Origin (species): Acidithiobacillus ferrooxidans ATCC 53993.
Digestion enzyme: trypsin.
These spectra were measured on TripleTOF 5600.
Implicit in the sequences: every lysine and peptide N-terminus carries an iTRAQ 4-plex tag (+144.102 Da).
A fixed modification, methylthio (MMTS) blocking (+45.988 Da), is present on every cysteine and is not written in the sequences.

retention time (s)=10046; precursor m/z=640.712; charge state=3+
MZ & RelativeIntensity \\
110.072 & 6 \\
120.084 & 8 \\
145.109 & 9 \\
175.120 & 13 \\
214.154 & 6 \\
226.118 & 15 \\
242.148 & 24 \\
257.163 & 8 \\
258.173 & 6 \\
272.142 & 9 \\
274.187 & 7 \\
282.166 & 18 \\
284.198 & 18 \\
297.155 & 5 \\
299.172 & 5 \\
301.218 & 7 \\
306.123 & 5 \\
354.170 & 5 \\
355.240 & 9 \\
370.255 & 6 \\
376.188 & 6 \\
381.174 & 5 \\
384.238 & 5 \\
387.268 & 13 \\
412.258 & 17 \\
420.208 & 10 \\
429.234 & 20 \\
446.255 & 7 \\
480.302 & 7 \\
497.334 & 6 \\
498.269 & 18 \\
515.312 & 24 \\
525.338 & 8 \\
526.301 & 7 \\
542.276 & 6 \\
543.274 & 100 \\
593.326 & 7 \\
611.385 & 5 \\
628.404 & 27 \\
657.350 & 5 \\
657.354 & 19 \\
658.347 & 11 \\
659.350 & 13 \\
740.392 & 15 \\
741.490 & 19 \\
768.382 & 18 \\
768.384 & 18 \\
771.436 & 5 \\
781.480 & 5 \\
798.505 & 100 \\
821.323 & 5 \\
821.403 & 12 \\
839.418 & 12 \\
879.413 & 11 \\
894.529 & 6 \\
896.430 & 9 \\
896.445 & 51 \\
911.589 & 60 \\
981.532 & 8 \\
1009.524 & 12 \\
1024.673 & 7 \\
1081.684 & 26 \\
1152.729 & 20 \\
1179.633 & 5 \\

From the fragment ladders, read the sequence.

In neutral form, the 3+ precursor at m/z 640.712 has a mass of 1919.114 Da.

Starting from water plus a proton (19.018), the y series reads from the C-terminus:
y1 175.120: +156.102 = R
y2 274.187: +99.067 = V
y3 387.268: +113.081 = L/I
y5 628.404: +241.136 = perhaps L/I + Q (order unknown)
y6 741.490: +113.086 = L/I
y7 798.505: +57.015 = G
y8 911.589: +113.084 = L/I
y9 1024.673: +113.084 = L/I
y10 1081.684: +57.011 = G
y11 1152.729: +71.045 = A
The gap from the last y ion to the whole peptide (MH+) is 767.39, which corresponds to unidentified residues

b ladder, read from the N-terminal end, beginning with a proton (1.007):
b1 282.166: +281.159 = H with the terminal +144.10
b2 429.234: +147.068 = F
b3 543.274: +114.040 = N
b5 768.384: +225.110 = perhaps P + Q (order unknown)
b6 839.418: +71.034 = A
b7 896.445: +57.027 = G
b8 1009.524: +113.079 = L/I
b10 1179.633: +170.109 = perhaps A + V, or G + L/I (order unknown)

Together the steps give HFN{225.110}AGLLGL{241.136}LVR, with each open stretch written as its mass. I and L are not distinguished.

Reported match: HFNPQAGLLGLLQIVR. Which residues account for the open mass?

225.110 = PQ (calculated 225.111)
241.136 = LQ (calculated 241.143)
Calculated mass 1919.123 Da; observed 1919.114 Da.

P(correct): 99%
Interpreted peaks:
  110.07 imm H
  120.08 imm F
  145.11 intact tag
  175.12 y1
  214.15 int(LQ-CO)
  226.12 int(PQ)
  242.15 int(LQ)
  257.16 y2-NH3
  258.17 y4 2+
  272.14 b3 2+
  274.19 y2
  282.17 b1
  297.16 int(PQA)
  376.19 b5-NH3 2+
  387.27 y3
  420.21 b6 2+
  429.23 b2
  543.27 b3
  611.39 y5-NH3
  628.40 y5
  740.39 a5
  741.49 y6
  768.38 b5
  781.48 y7-NH3
  798.51 y7
  821.40 b6-H2O
  839.42 b6
  879.41 b7-NH3
  896.45 b7
  911.59 y8
  981.53 a8
  1009.52 b8
  1024.67 y9
  1081.68 y10
  1152.73 y11
  1179.63 b10